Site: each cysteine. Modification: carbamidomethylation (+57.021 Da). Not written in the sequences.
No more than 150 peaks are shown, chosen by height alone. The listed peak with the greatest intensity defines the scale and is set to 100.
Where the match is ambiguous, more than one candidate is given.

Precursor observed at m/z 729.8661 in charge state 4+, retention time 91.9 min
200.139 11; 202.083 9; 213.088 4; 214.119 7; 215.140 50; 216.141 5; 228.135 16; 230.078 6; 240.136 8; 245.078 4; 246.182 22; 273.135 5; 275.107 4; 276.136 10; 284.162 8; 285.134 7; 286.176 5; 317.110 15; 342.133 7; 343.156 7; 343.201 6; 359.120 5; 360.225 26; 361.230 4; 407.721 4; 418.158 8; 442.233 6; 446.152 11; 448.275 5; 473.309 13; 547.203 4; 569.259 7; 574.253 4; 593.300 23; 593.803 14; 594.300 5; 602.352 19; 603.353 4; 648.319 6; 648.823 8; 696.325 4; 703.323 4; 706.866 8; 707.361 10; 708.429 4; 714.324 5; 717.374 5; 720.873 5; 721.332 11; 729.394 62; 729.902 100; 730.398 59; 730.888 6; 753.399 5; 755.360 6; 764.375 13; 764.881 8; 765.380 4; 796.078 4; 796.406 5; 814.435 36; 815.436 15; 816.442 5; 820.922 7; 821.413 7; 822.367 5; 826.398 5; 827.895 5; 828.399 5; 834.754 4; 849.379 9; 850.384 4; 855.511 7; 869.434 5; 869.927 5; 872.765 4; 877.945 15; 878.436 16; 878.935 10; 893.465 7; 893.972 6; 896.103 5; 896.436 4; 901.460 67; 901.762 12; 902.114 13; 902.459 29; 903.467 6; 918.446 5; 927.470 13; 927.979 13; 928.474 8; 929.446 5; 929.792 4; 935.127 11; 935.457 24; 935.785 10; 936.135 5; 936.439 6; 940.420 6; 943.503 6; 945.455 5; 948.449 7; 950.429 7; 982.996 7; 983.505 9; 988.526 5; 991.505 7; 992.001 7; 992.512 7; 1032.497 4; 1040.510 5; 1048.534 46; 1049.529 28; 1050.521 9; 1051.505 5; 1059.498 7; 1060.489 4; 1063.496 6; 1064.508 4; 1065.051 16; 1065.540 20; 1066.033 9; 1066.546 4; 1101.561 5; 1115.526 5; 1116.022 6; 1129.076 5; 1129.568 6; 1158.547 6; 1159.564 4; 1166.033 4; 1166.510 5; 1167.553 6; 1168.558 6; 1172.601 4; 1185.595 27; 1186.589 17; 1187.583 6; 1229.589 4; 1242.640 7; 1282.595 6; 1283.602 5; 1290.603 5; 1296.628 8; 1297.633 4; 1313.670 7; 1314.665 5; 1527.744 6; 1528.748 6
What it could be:
* ITSNDEKFQVNIDVQHFSPDEINVK [99%]
Modifications: none
Formula: C128H198N34O44
Calculated monoisotopic mass: 2915.4301 Da
Error: +1.8 ppm
Intensity explained: 58%
Cleavages seen: 21 of 24
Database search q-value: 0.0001
Species: Bombyx mori
Peak assignments:
200.139,int QV-CO
202.083,int SN
213.088,int PD
214.119,int VN
215.140,b2
216.141,b2 13C
228.135,int QV
230.078,int ND
245.078,int DE
246.182,y2
276.136,int FQ
284.162,b3-H2O
285.134,int HF
317.110,int SND
342.133,int PDE
343.201,y3-NH3
359.120,int NDE
360.225,y3
361.230,y3 13C
407.721,y7^2
418.158,int TSND
442.233,y8-H2O^2
446.152,int SNDE
473.309,y4
569.259,int PDEIN
593.300,y10^2
593.803,y10^2 13C
594.300,y10^2 13C2
602.352,y5
603.353,y5 13C
648.319,y11-H2O^2
648.823,y11-NH3^2
706.866,y12^2
707.361,y12^2 13C
717.374,y6
755.360,y13-H2O^2
764.375,y13^2
764.881,y13^2 13C
765.380,y13^2 13C2
796.078,y20^3
796.406,y20^3 13C
814.435,y7
815.436,y7 13C
816.442,y7 13C2
820.922,y14^2
869.434,y15-NH3^2
877.945,y15^2
901.460,y8
902.459,y8 13C
903.467,y8 13C2
927.470,y16^2
927.979,y16^2 13C
928.474,y16^2 13C2
935.127,y24^3
935.457,b8
982.996,y17-NH3^2
983.505,y17-NH3^2 13C
991.505,y17^2
992.001,y17^2 13C
992.512,y17^2 13C2
1048.534,y9
1049.529,y9 13C
1063.496,b9
1064.508,b9 13C
1065.051,y18^2
1129.076,y19^2
1129.568,y19^2 13C
1168.558,y10-NH3
1185.595,y10
1186.589,y10 13C
1187.583,y10 13C2
1296.628,y11-NH3
1297.633,y11-NH3 13C
1313.670,y11
1314.665,y11 13C
1527.744,y13
1528.748,y13 13C

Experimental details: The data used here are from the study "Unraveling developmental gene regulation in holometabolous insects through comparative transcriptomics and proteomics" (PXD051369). This one is from Bombyx mori. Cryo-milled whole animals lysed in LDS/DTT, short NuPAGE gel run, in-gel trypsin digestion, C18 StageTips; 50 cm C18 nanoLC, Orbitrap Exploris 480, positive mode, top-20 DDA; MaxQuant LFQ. The sample: material: whole animal; time: egg, freshly laid (white); stage: egg. Proteins were subjected to digestion with trypsin. Mass spectrometer Orbitrap Exploris 480, fragmentation HCD.